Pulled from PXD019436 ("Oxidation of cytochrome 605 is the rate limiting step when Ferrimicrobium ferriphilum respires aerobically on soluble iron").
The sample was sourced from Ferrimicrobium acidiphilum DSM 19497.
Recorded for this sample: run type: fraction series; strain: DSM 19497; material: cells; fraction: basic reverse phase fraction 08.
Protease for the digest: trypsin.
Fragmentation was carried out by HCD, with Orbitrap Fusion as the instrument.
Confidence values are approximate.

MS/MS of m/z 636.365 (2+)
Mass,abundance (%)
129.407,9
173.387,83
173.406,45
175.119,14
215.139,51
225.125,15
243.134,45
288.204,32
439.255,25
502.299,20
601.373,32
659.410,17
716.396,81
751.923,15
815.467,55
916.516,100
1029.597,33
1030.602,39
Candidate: ELLTVDVVDLR, 99%
Theoretical neutral mass: 1270.7133 Da | Intensity explained: 76% | Cleavages seen: 8 of 10 | From protein: tRNA (guanine-N(1)-)-methyltransferase (trmD, A0A0D8FW58) | Protein's organism: Ferrimicrobium acidiphilum | Precursor neutral mass: 1270.715 Da | Residues whose order the peaks leave open: E1-L2, V8-D9
Fragment ions: y1 (175.119); a2 (215.139); b2-18 (225.125); b2 (243.134); y2 (288.204); b4-18 (439.255); y4 (502.299); y5 (601.373); y6 (716.396); y7 (815.467); y8 (916.516); y9 (1029.597); y9 M+1 (1030.602)